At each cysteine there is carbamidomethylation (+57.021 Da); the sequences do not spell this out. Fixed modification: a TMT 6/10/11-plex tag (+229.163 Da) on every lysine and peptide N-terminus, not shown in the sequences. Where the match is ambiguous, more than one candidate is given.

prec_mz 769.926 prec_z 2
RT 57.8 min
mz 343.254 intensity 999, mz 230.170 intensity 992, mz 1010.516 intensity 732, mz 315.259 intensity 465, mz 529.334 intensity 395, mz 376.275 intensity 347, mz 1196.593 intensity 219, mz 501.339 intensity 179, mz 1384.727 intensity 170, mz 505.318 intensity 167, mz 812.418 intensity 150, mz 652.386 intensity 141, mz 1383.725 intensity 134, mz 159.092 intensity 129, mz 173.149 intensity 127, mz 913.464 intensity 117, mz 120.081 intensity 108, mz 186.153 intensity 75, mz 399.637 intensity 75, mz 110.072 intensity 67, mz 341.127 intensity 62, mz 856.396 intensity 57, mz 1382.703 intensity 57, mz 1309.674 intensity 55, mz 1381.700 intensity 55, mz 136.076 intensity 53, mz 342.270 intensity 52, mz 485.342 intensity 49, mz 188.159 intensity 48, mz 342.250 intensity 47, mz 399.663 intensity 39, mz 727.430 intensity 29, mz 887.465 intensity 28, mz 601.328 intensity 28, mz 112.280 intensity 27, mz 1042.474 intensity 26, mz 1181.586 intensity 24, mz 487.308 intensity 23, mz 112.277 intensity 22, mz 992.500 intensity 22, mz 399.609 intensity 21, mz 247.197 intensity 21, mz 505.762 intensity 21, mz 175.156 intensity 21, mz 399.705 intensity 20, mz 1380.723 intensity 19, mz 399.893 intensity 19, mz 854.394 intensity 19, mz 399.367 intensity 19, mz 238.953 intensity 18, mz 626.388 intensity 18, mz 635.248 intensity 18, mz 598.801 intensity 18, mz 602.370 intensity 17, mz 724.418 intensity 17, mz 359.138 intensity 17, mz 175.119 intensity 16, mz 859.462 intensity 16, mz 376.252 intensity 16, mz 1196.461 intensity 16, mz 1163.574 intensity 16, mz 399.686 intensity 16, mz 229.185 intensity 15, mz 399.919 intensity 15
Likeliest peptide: LWPTCFEK
Confidence in the match: 99%
Modifications: only the fixed ones
Cleavages seen: 7 of 7
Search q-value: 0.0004
Observed mass: 1537.837 Da
Order not fixed by the main ion series: none
Assignments:
120.081: imm(F)
159.092: imm(W)
230.170: tag ion
315.259: a_1
341.127: int(PTC-H2O)
343.254: b_1
359.138: int(PTC)
376.275: y_1
487.308: y_2-H2O
501.339: a_2
505.318: y_2
505.762: y_6++
529.334: b_2
598.801: y_7++
626.388: b_3
635.248: int(PTCFE)
652.386: y_3
727.430: b_4
812.418: y_4
887.465: b_5
913.464: y_5
992.500: y_6-H2O
1010.516: y_6
1163.574: b_7
1196.593: y_7

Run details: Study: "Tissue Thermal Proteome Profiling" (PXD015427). The sample analysed here came from Rattus norvegicus. Enzymatic digestion was performed using trypsin. For these measurements the instrument was Q Exactive and fragmentation was done by HCD.